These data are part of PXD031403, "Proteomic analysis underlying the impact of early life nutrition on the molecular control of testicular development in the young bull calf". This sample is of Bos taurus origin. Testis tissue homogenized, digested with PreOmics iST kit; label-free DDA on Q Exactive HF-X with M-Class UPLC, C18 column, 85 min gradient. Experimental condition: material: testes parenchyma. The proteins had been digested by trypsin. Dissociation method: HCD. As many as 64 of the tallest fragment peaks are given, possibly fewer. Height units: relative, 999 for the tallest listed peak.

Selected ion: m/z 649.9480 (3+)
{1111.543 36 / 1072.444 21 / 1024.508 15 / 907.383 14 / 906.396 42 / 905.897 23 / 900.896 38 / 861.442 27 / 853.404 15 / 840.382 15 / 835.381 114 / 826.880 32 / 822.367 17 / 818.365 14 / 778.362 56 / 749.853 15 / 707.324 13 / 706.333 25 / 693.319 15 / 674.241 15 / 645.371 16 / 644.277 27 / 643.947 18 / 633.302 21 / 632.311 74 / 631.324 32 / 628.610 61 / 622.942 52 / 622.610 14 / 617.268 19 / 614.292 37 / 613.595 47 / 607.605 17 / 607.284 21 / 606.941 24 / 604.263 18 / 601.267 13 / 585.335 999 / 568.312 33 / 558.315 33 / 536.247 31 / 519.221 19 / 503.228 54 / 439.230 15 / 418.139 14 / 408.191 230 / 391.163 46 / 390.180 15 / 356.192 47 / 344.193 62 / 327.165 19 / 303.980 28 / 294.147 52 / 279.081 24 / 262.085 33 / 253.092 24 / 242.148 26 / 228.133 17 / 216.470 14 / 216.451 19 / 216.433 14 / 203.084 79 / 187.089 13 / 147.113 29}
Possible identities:
- M[+15.9949]MNGSHYSYSENRVEK, probability 0.80
- MM[+15.9949]NGSHYSYSENRVEK, probability 0.20
The peaks do not settle the modification site.
Taxon: Bos taurus
Peak identities (first sequence):
147.11	y1 +K
645.37	y5
861.44	y7 +SE
1024.51	y8 +Y
1111.54	y9 +S
706.33	y11 2+ +HY
749.85	y12 2+ +S
778.36	y13 2+ +G
835.38	y14 2+ +N
900.90	y15 2+ +M
279.08	b2 +M[+15.9949]M
674.24	b6
826.88	y14-NH3 2+
643.95	prec-H2O 3+
644.28	prec-NH3 3+